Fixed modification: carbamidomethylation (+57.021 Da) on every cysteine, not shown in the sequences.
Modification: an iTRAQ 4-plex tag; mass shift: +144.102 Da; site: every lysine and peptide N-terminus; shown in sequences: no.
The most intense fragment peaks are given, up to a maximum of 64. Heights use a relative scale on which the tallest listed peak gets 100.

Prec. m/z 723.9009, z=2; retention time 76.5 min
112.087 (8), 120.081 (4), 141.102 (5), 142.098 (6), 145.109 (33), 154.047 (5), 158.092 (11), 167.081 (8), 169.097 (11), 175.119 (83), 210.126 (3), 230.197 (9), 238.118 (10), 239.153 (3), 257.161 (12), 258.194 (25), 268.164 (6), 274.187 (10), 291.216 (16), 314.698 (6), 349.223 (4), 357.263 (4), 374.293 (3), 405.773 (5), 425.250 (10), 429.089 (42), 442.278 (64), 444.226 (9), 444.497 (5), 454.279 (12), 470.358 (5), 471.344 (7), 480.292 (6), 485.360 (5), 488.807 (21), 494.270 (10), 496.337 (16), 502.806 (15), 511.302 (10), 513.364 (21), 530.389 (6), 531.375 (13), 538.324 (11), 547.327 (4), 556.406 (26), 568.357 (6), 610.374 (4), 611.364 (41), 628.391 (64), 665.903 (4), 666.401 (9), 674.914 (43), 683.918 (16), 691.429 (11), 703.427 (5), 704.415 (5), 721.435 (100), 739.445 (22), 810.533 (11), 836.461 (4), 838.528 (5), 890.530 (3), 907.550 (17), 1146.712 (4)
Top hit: LVRDPLS(+79.97)PAVR
ID confidence: 99%
Mass error: -0.3 ppm | Cleavages seen: 8 of 10 | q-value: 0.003
Ions assigned: 175.119 [y1 +R], 274.187 [y2 +V], 442.278 [y4 +PA], 258.194 [b1 +L], 357.263 [b2 +V], 513.364 [b3 +R], 628.391 [b4 +D], 838.528 [b6 +PL], 158.092 [y1-NH3], 257.161 [y2-NH3], 425.250 [y4-NH3], 511.302 [y5-H3PO4], 721.435 [y7-H3PO4], 836.461 [y8-H3PO4], 496.337 [b3-NH3], 611.364 [b4-NH3], 907.550 [b7-H3PO4], 454.279 [b7-H3PO4(2+)], 502.806 [b8-H3PO4(2+)], 538.324 [b9-H3PO4(2+)], 230.197 [a1], 810.533 [a6], 674.914 [precursor-H3PO4(2+)], 141.102 [internal-PA-CO], 169.097 [internal-PA], 268.164 [internal-PAV], 112.087 [imm R-NH3], 145.109 [cleaved tag]

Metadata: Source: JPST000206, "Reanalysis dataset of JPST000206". The sample was sourced from Homo sapiens. IMAC phosphopeptide enrichment, iTRAQ labelling (metastatic 116/117, parent 114/115), SCX fractionation, reversed-phase LC-MS/MS on LTQ Orbitrap Velos with HCD or CID fragmentation. Recorded for this sample: strain: HCT116; material: cells; extract: IMAC phosphopeptide enrichment; itraq mix: metastatic clone (116, 117) and non-metastatic parent clone (114, 115). The proteins were cleaved with trypsin. Instrument = LTQ Orbitrap Velos.